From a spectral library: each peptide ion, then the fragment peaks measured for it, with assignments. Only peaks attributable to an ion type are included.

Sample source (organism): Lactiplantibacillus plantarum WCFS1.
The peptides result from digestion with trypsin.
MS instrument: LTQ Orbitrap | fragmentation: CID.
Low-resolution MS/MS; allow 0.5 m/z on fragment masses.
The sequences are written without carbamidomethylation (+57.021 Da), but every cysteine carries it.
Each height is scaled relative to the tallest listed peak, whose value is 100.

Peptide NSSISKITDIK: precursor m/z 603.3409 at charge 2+
242.14 6 y_2-H2O
260.18 40 y_2
271.06 5 b_3-H2O
375.22 3 y_3
384.14 4 b_4-H2O
476.18 4 y_4
594.12 21 parent-H2O^2
717.48 7 y_6
730.32 6 b_7
804.41 21 y_7
917.47 12 y_8
946.44 100 b_9
947.44 12 b_9 M+1
1004.60 8 y_9
1059.50 6 b_10
P(correct): 99%

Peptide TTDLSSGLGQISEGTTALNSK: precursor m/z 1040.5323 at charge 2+
348.22 9 y_3
461.37 13 y_4
532.42 14 y_5
633.32 15 y_6
734.37 8 y_7
775.27 18 b_8
791.37 42 y_8
792.32 10 y_8 M+1
814.29 8 b_9-H2O
825.68 7 y_17^2
920.35 21 y_9
942.43 10 b_10-H2O
960.30 19 b_10
989.45 9 y_10-H2O
1007.35 100 y_10
1008.51 19 y_10 M+1
1031.56 19 parent-H2O^2
1073.34 31 b_11
1074.41 7 b_11 M+1
1102.53 9 y_11-H2O
1120.44 45 y_11
1121.39 10 y_11 M+1
1248.61 14 y_12
1289.40 14 b_13
1305.65 67 y_13
1306.65 19 y_13 M+1
1418.60 12 y_14
1447.42 9 b_15
1475.63 18 y_15
1548.72 14 b_16
1562.60 17 y_16
1563.75 12 y_16 M+1
1601.73 9 b_17-H2O
1649.68 16 y_17
1714.57 7 b_18-H2O
1732.57 20 b_18
1846.96 18 b_19
P(correct): 99%